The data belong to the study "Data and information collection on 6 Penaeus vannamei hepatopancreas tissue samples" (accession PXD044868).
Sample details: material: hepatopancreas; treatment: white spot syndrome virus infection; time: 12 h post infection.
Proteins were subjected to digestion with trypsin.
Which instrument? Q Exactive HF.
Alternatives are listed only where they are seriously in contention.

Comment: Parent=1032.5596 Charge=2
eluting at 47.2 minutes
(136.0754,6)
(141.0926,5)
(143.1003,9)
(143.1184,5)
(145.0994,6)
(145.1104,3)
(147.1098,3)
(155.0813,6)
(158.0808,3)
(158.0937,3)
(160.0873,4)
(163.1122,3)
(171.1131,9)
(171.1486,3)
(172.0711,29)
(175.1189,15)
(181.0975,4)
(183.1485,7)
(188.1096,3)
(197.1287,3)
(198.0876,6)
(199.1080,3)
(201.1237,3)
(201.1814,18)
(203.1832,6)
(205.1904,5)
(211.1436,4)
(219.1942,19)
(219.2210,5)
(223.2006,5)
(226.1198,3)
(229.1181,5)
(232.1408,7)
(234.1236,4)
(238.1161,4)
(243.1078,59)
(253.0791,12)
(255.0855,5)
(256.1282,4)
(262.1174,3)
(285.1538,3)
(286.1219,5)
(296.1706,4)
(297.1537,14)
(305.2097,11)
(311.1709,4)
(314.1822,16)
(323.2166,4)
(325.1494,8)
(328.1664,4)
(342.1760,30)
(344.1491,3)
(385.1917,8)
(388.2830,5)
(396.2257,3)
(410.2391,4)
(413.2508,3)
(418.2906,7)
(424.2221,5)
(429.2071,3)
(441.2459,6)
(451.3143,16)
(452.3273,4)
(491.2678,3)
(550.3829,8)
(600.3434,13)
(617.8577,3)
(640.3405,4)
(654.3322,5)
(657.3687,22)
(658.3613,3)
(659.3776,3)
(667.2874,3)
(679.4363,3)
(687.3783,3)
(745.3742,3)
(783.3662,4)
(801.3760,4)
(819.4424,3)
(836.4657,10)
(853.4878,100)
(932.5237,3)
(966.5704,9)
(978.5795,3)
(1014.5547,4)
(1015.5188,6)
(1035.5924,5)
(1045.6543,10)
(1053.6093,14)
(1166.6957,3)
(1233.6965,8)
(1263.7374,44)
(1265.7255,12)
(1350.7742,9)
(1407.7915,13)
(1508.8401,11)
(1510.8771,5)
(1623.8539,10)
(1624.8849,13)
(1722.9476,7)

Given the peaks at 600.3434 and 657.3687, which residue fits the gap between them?
Measured gap 57.0253 versus residue mass 57.0215: a match to glycine (G).

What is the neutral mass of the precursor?
M = (m/z − 1.00728) × 2 = 2063.105 Da.

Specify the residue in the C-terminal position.
Arginine, i.e. R.

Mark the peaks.
853.4878 y9 | 243.1078 b3 | 1263.7374 y13 | 342.1760 b4 | 172.0711 b2 | 657.3687 y7 | 314.1822 a4 | 175.1189 y1 | 1053.6093 y11 | 600.3434 y6 | 1407.7915 y15 | 1508.8401 y16 | 1623.8539 y17 | 836.4657 y9-NH3 | 171.1131 internal AV | 966.5704 y10 | 1350.7742 y14 | 325.1494 b4-NH3 | 1722.9476 y18 | 232.1408 y2 | 183.1485 internal PI-CO | 155.0813 internal GP | 441.2459 b5 | 1035.5924 y11-H2O | 143.1184 internal AV-CO | 424.2221 b5-NH3 | 640.3405 y7-NH3 | 256.1282 internal PGT | 211.1436 internal PI | 801.3760 b9 | 311.1709 internal VGPG | 783.3662 b9-H2O | 238.1161 internal PGT-H2O | 197.1287 internal PV | 413.2508 a5 | 1166.6957 y12 | 158.0937 y1-NH3 | 201.1237 internal IS | 285.1538 internal NAV

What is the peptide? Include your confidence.
1. GNAVVDTGSPISIPVGPGTLGR: 0.99

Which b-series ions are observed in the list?
b2, b3, b4, b5 and b9.